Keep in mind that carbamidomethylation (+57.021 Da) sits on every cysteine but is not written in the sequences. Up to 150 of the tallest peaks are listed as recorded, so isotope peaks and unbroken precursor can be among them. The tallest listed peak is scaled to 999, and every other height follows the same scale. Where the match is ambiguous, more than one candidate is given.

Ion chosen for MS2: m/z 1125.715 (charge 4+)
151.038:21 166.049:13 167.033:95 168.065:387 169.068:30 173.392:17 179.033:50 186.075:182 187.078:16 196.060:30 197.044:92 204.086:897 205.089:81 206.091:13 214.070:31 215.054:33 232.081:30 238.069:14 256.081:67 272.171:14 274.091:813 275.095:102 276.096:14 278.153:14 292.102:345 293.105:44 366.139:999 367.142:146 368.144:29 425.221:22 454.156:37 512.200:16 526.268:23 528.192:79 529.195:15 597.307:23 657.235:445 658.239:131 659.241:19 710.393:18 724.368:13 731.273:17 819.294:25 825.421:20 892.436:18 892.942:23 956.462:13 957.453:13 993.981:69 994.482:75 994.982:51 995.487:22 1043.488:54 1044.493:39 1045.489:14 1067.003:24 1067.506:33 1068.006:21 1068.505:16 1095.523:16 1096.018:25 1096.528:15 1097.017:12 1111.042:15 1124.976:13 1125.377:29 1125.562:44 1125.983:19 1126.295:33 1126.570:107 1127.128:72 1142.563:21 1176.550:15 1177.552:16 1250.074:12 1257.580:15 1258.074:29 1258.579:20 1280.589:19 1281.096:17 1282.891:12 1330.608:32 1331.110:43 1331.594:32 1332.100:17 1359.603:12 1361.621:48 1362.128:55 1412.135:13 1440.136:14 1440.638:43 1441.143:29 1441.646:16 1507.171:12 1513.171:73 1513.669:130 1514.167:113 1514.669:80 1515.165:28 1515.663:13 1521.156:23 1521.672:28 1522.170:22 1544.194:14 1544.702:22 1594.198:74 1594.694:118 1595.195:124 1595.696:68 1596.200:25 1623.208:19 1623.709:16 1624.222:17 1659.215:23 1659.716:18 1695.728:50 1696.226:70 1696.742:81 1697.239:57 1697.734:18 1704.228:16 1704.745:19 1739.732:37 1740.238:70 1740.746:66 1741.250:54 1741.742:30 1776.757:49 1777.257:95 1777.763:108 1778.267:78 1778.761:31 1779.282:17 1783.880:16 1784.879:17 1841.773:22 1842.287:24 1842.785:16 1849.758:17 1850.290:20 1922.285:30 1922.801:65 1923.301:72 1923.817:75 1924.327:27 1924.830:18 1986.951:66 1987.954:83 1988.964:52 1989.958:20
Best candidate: ALSQQN(HexNAc5Hex6Fuc1NeuAc2)VSMDLATFMK
Confidence: good
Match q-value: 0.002; Taxon: Homo sapiens; Measured neutral mass: 4498.831 Da; Stretches of unproven order: A1-N6, M15-K16
Peak annotations: 168.07 HexNAc-2H2O, 169.07 HexNAc-2H2O isotope, 186.08 HexNAc-H2O, 187.08 HexNAc-H2O isotope, 204.09 HexNAc, 205.09 HexNAc isotope, 206.09 HexNAc 2nd isotope, 274.09 NeuAc-H2O, 275.10 NeuAc-H2O isotope, 276.10 NeuAc-H2O 2nd isotope, 278.15 y2+, 292.10 NeuAc, 293.11 NeuAc isotope, 366.14 HexHexNAc, 367.14 HexHexNAc isotope, 368.14 HexHexNAc 2nd isotope, 425.22 y3+, 512.20 HexHexNAcFuc, 526.27 y4+, 528.19 Hex2HexNAc, 529.20 Hex2HexNAc isotope, 597.31 y5+, 657.24 HexHexNAcNeuAc, 658.24 HexHexNAcNeuAc isotope, 659.24 HexHexNAcNeuAc 2nd isotope, 710.39 y6+, 724.37 b7-NH3+, 825.42 y7+, 892.44 Y0++, 892.94 Y0++ isotope, 956.46 y8+, 993.98 Y1++, 994.48 Y1++ isotope, 994.98 Y1++ 2nd isotope, 995.49 Y1++ 3rd isotope, 1043.49 y9+, 1044.49 y9+ isotope, 1045.49 y9+ 2nd isotope, 1067.00 Y1+Fuc++, 1067.51 Y1+Fuc++ isotope, 1068.01 Y1+Fuc++ 2nd isotope, 1068.51 Y1+Fuc++ 3rd isotope, 1095.52 Y2++, 1096.02 Y2++ isotope, 1096.53 Y2++ 2nd isotope, 1142.56 y10+, 1176.55 Y3++, 1257.58 Y4++, 1258.07 Y4++ isotope, 1258.58 Y4++ 2nd isotope, 1783.88 Y0+, 1784.88 Y0+ isotope, 1986.95 Y1+, 1987.95 Y1+ isotope, 1988.96 Y1+ 2nd isotope, 1989.96 Y1+ 3rd isotope

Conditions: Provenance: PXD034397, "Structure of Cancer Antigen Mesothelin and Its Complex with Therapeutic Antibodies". organism=Homo sapiens. Conditions of this sample: material: patient ascites, purified mesothelin; extract: affinity purified, trypsin digest. The digestion used trypsin. The instrument in this experiment was Orbitrap Fusion.